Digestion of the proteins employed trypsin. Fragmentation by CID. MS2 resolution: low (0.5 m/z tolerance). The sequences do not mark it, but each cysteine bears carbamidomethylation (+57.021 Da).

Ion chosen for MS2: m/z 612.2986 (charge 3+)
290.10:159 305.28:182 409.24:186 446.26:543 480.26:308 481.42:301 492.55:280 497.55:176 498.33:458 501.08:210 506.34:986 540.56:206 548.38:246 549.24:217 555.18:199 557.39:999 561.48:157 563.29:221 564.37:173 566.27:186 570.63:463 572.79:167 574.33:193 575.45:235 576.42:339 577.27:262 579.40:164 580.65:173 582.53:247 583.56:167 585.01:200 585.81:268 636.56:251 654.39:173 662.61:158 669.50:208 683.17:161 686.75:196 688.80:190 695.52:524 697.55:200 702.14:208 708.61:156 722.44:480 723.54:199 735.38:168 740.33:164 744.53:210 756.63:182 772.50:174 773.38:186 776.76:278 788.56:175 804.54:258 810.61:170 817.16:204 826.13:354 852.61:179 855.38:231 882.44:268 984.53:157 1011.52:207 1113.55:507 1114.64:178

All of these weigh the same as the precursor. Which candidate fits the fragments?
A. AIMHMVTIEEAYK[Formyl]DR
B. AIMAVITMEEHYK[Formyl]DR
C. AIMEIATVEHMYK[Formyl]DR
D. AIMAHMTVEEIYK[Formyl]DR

Select D (AIMAHMTVEEIYK[Formyl]DR). Series b and y, matched ions: 9 for A, 7 for B, 9 for C and 15 for D.

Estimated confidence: fairly high, 90%
Interpreted peaks: 290.10 is y2 | 446.26 is y3 | 305.28 is y4++ | 722.44 is y5 | 540.56 is y8++ | 826.13 is y13++ | 882.44 is y14++ | 855.38 is b8 | 984.53 is b9 | 1113.55 is b10 | 557.39 is b10++ | 695.52 is b12++ | 773.38 is b13++ | 506.34 is b5-H2O | 723.54 is y5 isotope | 1114.64 is b10 isotope